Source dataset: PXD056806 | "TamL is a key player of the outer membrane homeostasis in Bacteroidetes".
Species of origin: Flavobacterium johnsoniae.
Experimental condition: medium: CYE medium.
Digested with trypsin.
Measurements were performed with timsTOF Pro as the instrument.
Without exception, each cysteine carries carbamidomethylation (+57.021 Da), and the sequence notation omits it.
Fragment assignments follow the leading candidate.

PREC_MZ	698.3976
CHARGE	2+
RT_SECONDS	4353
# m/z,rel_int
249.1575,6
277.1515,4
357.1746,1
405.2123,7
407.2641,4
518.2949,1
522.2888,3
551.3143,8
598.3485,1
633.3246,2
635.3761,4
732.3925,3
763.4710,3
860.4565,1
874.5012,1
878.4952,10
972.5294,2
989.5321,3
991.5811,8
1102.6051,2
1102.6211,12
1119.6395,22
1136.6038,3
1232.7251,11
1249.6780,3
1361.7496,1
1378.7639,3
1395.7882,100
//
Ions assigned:
ion	m/z
y3 +FIK	407.2641
y4 +D	522.2888
y5 +L	635.3761
y6 +K	763.4710
y7 +D	878.4952
y8 +I	991.5811
y9 +Q	1119.6395
y10 +L	1232.7251
b2 +YL	277.1515
b3 +Q	405.2123
b4 +I	518.2949
b5 +D	633.3246
b7 +KL	874.5012
b8 +D	989.5321
b9 +F	1136.6038
b10 +I	1249.6780
y9-17	1102.6211
y9-18^2+	551.3143
a2	249.1575
parent	1395.7882
int. QID	357.1746
Proposed sequence: YLQIDKLDFIK
Confidence in the match: very strong, 99%
Modified residues: none | Formula: C67H106N14O18 | Calculated mass: 1394.7810 Da | Mass error: -0.2 ppm | Explained intensity: 94% | Backbone bonds with an ion: 10 of 10 | Termini: one end was not made by the enzyme | Order not fixed by the main ion series: none